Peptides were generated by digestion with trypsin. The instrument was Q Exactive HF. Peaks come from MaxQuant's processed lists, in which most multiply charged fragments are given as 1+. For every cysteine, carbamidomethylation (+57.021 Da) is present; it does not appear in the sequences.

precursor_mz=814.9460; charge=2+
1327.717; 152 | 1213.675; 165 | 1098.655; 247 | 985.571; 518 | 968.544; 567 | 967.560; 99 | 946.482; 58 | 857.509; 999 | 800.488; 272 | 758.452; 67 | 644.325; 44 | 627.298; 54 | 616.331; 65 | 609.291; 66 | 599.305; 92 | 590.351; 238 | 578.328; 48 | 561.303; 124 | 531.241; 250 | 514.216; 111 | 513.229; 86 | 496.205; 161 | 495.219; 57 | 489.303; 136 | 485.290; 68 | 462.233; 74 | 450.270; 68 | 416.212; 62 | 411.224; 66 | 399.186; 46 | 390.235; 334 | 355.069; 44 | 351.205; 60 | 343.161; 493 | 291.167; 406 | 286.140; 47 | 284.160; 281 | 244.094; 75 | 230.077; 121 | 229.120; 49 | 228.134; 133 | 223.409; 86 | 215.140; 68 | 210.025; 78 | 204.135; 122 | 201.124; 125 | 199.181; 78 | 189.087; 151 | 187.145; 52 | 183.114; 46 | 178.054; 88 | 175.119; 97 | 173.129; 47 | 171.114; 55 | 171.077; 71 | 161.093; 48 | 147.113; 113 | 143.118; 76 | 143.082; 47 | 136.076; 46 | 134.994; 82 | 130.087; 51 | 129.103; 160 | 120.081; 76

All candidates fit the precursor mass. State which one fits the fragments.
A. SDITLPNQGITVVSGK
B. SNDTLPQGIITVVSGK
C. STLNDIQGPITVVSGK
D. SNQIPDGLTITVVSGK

Option: C; peptide: STLNDIQGPITVVSGK. For the b and y ions, the match counts are 6 for A, 8 for B, 16 for C and 6 for D.

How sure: 0.99
Labelled peaks: y9+ 857.509 | y10-NH3+ 968.544 | y10+ 985.571 | int(LND) 343.161 | y3+ 291.167 | y4+ 390.235 | b3-H2O+ 284.160 | y8+ 800.488 | b5+ 531.241 | y11+ 1098.655 | y6+ 590.351 | y12+ 1213.675 | y1-H2O+ 129.103 | y13+ 1327.717 | b2+ 189.087 | y5+ 489.303 | int(LN) 228.134 | int(TV) 201.124 | y2+ 204.135 | int(ND) 230.077 | y1+ 147.113 | b5-NH3+ 514.216 | y10-H2O+ 967.560 | b5-H2O+ 513.229 | b2-H2O+ 171.077 | int(TL) 215.140 | a6+ 616.331 | b4+ 416.212 | b6-NH3+ 627.298 | int(TL-CO) 187.145 | y1-NH3+ 130.087 | int(DI) 229.120 | a2+ 161.093 | int(TV-CO) 173.129 | int(TV-H2O) 183.114 | b4-NH3+ 399.186 | b6+ 644.325